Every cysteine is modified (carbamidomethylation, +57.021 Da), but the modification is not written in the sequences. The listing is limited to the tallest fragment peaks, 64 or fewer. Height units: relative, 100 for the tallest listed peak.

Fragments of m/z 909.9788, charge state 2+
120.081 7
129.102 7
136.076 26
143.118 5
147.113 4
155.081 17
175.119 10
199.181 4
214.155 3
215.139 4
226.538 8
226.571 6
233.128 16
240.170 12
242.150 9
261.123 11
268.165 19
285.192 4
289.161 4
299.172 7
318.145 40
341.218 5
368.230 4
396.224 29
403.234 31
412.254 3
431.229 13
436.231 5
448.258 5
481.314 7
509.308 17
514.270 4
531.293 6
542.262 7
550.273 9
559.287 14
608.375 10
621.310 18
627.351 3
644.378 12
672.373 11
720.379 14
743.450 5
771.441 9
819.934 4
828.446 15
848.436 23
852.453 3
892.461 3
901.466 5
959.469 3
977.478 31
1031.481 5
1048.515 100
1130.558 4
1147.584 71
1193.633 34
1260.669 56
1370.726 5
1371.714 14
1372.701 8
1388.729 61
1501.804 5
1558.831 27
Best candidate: YPGIQLVAEQVANFNR
Probability: 0.99
Chemical formula: C82H127N23O24 | Monoisotopic mass: 1817.9424 Da | Error: +0.3 ppm | Cleavages seen: 15 of 15 | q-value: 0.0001 | Protein: Monosaccharide ABC transporter substrate-binding protein, CUT2 family (Ferpe_0154, H9U9W4) | Organism: Fervidobacterium pennivorans
Peak identities: imm(F) at 120.081, imm(Y) at 136.076, internal-PG at 155.081, y1 at 175.119, internal-IQ-CO at 214.155, a2 at 233.128, internal-IQ at 242.150, b2 at 261.123, internal-PGI at 268.165, y2 at 289.161, internal-GIQ at 299.172, b3 at 318.145, internal-QLV at 341.218, internal-PGIQ at 396.224, a4 at 403.234, internal-GIQL at 412.254, b4 at 431.229, y3 at 436.231, internal-PGIQL at 509.308, a5 at 531.293, b5-NH3 at 542.262, y4 at 550.273, b5 at 559.287, internal-PGIQLV at 608.375, y5 at 621.310, a6 at 644.378, b6 at 672.373, y6 at 720.379, a7 at 743.450, b7 at 771.441, y15-NH3^2+ at 819.934, y15^2+ at 828.446, y7 at 848.436, prec-NH3^2+ at 901.466, y8-H2O at 959.469, y8 at 977.478, y9-NH3 at 1031.481, y9 at 1048.515, y10-NH3 at 1130.558, y10 at 1147.584, y11 at 1260.669, y12-H2O at 1370.726, y12 at 1388.729, y13 at 1501.804, y14 at 1558.831

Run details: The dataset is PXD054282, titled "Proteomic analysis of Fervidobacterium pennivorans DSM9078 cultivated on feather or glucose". Sample source (organism): Fervidobacterium pennivorans DSM 9078. Sample conditions: strain: DSM 9078; genome: CP003260. The digestion used trypsin. The instrument was Orbitrap Exploris 480.